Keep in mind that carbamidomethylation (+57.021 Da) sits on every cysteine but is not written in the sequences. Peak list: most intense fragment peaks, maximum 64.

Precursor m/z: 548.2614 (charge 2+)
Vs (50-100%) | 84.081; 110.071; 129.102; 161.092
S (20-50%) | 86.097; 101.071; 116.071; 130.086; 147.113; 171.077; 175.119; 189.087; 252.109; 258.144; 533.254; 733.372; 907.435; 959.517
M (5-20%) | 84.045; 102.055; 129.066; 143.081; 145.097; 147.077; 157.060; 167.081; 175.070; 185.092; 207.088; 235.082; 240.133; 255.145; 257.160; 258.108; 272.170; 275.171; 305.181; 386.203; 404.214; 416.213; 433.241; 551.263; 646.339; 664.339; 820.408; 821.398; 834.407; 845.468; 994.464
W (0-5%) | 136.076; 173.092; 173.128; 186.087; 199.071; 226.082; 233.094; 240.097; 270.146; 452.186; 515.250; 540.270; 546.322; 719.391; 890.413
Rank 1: TSSSSLEEQK (prob. 0.99)
Mass error: -0.8 ppm
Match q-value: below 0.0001
From protein: Uncharacterized protein (MEDL_68089, A0A8S3VFN7)
Measured neutral mass: 1094.508 Da
Stretches of unproven order: none
What each peak is: imm. E-18 84.05, imm. K-17 84.08, imm. L/I 86.10, imm. Q 101.07, imm. E 102.06, y1-18 129.10, y1-17 130.09, int. SS-28 147.08, y1 147.11, int. SS-18 157.06, a2 161.09, b2-18 171.08, int. SS 175.07, b2 189.09, y2-18 257.16, b3-18 258.11, y2-17 258.14, y2 275.17, y3-18 386.20, y3 404.21, y4-18 515.25, y4 533.25, y5 646.34, y6 733.37, y7 820.41, y8-17 890.41, y8 907.44, y9 994.46
Likely interfering peptide: HNAEVLQSAK, charge 2, m/z 548.79; its peaks: b2 252.11, y3 305.18, y4 433.24, b4 452.19, y5 546.32, b6 664.34, y8 845.47, y9 959.52

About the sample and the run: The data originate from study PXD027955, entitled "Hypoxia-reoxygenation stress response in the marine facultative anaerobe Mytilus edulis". Source organism: Mytilus edulis. The sample: material: digestive gland mitochondria; extract: phosphoprotein enrichment; treatment: hypoxia-reoxygenation (10 min anoxia, 15 min reoxygenation). Enzyme: trypsin. Mass spectrometer used: Q Exactive.